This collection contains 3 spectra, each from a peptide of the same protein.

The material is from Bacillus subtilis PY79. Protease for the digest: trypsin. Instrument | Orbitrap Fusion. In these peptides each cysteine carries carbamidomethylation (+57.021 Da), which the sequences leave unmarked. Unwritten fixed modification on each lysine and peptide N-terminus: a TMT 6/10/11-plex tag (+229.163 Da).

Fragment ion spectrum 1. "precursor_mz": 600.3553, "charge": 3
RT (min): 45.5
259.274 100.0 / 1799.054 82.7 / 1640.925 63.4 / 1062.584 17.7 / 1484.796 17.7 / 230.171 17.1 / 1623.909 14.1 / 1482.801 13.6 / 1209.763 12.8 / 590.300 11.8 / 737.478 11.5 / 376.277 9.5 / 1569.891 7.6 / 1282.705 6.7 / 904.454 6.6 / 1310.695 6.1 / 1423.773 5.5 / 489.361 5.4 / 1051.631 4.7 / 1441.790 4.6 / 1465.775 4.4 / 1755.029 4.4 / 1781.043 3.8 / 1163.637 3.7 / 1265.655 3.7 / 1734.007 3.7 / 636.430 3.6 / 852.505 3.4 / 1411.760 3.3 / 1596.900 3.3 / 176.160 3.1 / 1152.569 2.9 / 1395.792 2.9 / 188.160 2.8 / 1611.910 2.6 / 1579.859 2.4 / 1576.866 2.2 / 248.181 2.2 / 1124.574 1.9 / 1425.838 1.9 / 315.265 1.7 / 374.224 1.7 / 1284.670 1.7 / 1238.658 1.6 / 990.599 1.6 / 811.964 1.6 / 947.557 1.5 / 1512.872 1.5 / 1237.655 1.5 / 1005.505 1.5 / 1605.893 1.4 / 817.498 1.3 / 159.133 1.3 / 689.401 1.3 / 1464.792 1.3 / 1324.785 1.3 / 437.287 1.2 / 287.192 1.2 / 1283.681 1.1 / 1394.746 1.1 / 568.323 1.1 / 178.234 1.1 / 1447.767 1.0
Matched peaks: cleaved tag at 230.171, b1 at 287.192, b2 at 374.224, y1 at 376.277, y2 at 489.361, b4 at 590.300, y3 at 636.430, y4 at 737.478, y5 at 852.505, b5 at 947.557, b6 at 1062.584, b7 at 1163.637, y6 at 1209.763, a8 at 1282.705, b8 at 1310.695, y7 at 1324.785, y8 at 1425.838, y9 at 1512.872, p at 1799.054
Interpretation: GSTDKDTFLK
Assignment confidence: firm, 99%

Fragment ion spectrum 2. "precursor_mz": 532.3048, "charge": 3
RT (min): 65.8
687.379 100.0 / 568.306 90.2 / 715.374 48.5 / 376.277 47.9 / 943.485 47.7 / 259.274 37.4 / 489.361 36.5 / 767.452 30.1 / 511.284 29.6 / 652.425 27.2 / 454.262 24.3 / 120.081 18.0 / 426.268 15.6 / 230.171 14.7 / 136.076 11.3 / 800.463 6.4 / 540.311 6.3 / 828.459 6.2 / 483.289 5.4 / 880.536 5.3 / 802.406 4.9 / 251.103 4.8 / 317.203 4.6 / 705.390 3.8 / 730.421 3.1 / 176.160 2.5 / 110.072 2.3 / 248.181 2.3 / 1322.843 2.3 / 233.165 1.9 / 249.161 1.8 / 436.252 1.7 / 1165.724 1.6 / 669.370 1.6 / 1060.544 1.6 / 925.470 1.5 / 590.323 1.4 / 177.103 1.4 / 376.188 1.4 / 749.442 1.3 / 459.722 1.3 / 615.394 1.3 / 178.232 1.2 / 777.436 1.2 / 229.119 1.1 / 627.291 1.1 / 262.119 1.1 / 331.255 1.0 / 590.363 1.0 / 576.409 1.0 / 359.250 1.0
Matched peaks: imm. H at 110.072, imm. F at 120.081, imm. Y at 136.076, internal-LD at 229.119, cleaved tag at 230.171, internal-GGF at 262.119, b1 at 317.203, y1-NH3 at 359.250, internal-FLD at 376.188, y1 at 376.277, a2 at 426.268, b2-H2O at 436.252, b2 at 454.262, a3 at 483.289, y2 at 489.361, b3 at 511.284, a4 at 540.311, b4 at 568.306, y3 at 652.425, a5 at 687.379, b5 at 715.374, y4-H2O at 749.442, y4 at 767.452, a6 at 800.463, b6 at 828.459, y5 at 880.536, b7-H2O at 925.470, b7 at 943.485
Interpretation: SHGGFLDYLK
Assignment confidence: firm, 99%

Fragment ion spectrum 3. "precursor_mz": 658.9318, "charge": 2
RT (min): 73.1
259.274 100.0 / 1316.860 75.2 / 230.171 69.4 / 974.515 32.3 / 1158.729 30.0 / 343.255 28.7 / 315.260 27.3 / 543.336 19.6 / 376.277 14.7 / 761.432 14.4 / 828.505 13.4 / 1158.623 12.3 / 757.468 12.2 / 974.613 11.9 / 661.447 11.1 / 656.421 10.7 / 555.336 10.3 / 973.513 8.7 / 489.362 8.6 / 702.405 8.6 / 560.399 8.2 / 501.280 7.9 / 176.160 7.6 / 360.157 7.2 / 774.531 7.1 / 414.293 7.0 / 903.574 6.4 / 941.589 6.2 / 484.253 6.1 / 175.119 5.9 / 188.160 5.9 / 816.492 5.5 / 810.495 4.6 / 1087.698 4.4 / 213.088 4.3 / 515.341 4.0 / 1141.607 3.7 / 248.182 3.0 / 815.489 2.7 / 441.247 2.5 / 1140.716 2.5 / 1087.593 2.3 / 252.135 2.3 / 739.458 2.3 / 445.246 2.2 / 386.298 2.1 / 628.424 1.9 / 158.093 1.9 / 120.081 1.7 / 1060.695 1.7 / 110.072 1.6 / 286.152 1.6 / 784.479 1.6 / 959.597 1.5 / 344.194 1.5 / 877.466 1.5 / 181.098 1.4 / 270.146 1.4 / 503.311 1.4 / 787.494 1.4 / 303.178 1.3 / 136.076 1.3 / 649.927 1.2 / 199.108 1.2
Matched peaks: cleaved tag at 230.171, a1 at 315.260, b1 at 343.255, y1 at 376.277, a2 at 386.298, b2 at 414.293, y2 at 489.362, a3 at 515.341, b3 at 543.336, y3 at 560.399, a4 at 628.424, p-H2O²⁺ at 649.927, b4 at 656.421, y4 at 661.447, b5-H2O at 739.458, b5 at 757.468, y5 at 774.531, b6-H2O at 810.495, b6 at 828.505, y6 at 903.574, b7 at 941.589, y7 at 974.613, p at 1316.860
Interpretation: LAELTALK
Assignment confidence: firm, 99%

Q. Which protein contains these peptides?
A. 5-methyltetrahydropteroyltriglutamate--homocysteine methyltransferase (metE, P80877).

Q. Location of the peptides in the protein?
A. GSTDKDTFLK (30-39), LAELTALK (354-361), SHGGFLDYLK (673-682).

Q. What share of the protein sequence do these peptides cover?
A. Residues covered: 28; residues in the protein: 762; coverage: 4%.